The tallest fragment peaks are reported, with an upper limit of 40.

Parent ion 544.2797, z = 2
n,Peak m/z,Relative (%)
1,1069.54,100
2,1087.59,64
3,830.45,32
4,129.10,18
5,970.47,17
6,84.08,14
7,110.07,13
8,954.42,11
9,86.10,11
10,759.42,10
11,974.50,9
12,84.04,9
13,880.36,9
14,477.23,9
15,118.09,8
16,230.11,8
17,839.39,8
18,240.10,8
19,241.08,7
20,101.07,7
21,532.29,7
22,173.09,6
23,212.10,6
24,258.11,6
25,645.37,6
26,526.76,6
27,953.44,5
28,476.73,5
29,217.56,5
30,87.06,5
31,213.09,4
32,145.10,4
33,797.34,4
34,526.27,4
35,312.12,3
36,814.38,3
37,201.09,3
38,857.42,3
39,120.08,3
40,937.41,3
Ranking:
#1 QEANLRGSNV (prob. 0.99)
Modified residues: none; Calculated monoisotopic mass: 1086.5418 Da; Mass error: +2.8 ppm; Bond coverage: 5 of 9; Protein's organism: Homo sapiens; Observed mass: 1086.545 Da; Order not shown by the fragments: Q1-E2, R6-N9
Peak labels: immonium E-H2O = 84.04 | immonium L/I = 86.10 | immonium N = 87.06 | a1 = 101.07 | y1 = 118.09 | a2 = 230.11 | b2-H2O = 240.10 | b2-NH3 = 241.08 | b2 = 258.11 | b3-NH3 = 312.12 | b9-H2O²⁺ = 476.73 | b9-NH3²⁺ = 477.23 | y5 = 532.29 | y6 = 645.37 | y7 = 759.42 | y8 = 830.45 | b9-NH3 = 953.44 | b9 = 970.47

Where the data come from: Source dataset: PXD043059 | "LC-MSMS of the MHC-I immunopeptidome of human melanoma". Source species: Homo sapiens. Experimental condition: extract: MHC class I immunoprecipitated peptides. Enzyme: none (no digestion step). The spectra were recorded on orbitrap.